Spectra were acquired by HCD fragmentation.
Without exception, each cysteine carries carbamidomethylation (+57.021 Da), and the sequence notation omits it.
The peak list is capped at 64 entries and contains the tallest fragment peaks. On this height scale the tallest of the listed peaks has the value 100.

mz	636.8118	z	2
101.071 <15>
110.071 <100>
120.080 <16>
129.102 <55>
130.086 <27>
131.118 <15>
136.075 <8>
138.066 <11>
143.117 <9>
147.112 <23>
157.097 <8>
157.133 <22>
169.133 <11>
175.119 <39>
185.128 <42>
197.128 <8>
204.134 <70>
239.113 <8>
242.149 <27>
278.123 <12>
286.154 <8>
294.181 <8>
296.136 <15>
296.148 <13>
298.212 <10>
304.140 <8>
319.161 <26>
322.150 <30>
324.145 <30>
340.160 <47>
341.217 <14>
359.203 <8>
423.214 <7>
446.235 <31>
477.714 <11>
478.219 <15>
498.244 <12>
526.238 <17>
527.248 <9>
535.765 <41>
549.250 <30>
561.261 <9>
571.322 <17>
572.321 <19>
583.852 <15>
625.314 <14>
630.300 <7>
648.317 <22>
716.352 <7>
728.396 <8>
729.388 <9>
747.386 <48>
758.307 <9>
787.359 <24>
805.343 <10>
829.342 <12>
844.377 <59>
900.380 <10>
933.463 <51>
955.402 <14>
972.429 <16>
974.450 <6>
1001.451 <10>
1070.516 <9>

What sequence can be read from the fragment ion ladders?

The precursor, m/z 636.8118 with charge state 2+, has neutral mass 1271.609 Da.

y series (read from the C-terminus; start 19.018, water plus a proton):
y1 147.112: +128.094 = K
y2 204.134: +57.022 = G
y3 319.161: +115.027 = D
y5 549.250: +230.089 = maybe E + T, or M + V; order not shown
y6 648.317: +99.067 = V
y7 747.386: +99.069 = V
y8 933.463: +186.077 = W
y9 1070.516: +137.053 = H
Subtracting the last y ion from MH+: 202.10 = tentatively T + T

b-ion series, N-terminus onward, starting at 1.007 (a proton):
b? 340.160: +339.153 = an open gap
b? 526.238: +186.078 = W

What the steps support is {202.10}HWVV{230.089}DGK; they leave the rest open.

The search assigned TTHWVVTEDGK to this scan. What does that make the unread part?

- TT: calculated 202.095, observed 202.10
- TE: calculated 230.090, observed 230.089
Its calculated mass is 1271.615 Da, and the precursor gives 1271.609.

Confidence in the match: very strong
Peaks accounted for: y1 +K (147.112), y2 +G (204.134), y3 +D (319.161), y5 +TE (549.250), y6 +V (648.317), y7 +V (747.386), y8 +W (933.463), y9 +H (1070.516), y9++ (535.765), b3 +TTH (340.160), b4 +W (526.238), y1-H2O (129.102), y1-NH3 (130.086), y9-NH3++ (527.248), b3-H2O (322.150), a4 (498.244), internal TH (239.113), internal WV (286.154), internal HW-CO (296.148), internal HW (324.145), internal HWV (423.214), Imm-H (110.071)